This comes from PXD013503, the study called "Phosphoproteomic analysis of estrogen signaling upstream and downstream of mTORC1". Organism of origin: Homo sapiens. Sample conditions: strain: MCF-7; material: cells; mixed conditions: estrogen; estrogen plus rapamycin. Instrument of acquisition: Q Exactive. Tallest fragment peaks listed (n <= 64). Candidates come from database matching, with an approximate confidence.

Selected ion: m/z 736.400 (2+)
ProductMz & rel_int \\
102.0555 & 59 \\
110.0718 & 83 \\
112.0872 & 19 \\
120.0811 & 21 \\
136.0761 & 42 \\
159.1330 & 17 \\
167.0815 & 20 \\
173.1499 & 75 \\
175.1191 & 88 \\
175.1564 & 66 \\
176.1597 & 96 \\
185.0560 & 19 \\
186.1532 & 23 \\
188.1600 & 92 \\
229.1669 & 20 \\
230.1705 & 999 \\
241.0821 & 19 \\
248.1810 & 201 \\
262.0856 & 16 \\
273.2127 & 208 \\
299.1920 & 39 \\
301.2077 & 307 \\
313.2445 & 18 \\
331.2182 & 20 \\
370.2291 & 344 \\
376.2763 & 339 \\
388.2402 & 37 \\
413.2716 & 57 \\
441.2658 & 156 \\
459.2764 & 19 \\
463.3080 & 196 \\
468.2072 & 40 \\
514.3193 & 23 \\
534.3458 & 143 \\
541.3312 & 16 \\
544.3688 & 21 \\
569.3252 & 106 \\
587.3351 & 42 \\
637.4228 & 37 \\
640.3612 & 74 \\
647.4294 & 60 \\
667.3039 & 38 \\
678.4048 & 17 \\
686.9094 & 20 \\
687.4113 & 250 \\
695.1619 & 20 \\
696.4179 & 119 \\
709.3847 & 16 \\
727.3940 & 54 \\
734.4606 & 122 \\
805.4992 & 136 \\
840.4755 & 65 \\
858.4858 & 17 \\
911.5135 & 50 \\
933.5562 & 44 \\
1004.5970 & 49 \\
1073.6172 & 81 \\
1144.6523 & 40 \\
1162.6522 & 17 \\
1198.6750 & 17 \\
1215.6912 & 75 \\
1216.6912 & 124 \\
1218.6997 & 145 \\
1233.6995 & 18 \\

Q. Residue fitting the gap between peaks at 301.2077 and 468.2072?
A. Observed 166.9995, residue mass 166.9984, matched to serine (S) with phosphorylation.

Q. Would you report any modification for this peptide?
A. Yes, it is modified: a TMT 6/10/11-plex tag on the N-terminus, phosphorylation on S2 and a TMT 6/10/11-plex tag on K10.

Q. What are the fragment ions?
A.
y1 376.2763
y2 463.3080
y3 534.3458
y4 647.4294
y5 734.4606
y6 805.4992
y7 933.5562
y8 1004.5970
b1 301.2077
b2 468.2072
b4 667.3039
y9-H3PO4 1073.6172
b2-H3PO4 370.2291
b3-H3PO4 441.2658
b4-H3PO4 569.3252
b5-H3PO4 640.3612
b7-H3PO4 840.4755
b8-H3PO4 911.5135
a1 273.2127
prec-H3PO4++ 687.4113
prec-H2O++ 727.3940
intact tag 230.1705

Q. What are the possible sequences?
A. [TMT6plex]-AS[Phospho]AQASLASK[TMT6plex] (prob. 99%)

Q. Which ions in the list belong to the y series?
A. y1, y2, y3, y4, y5, y6, y7 and y8.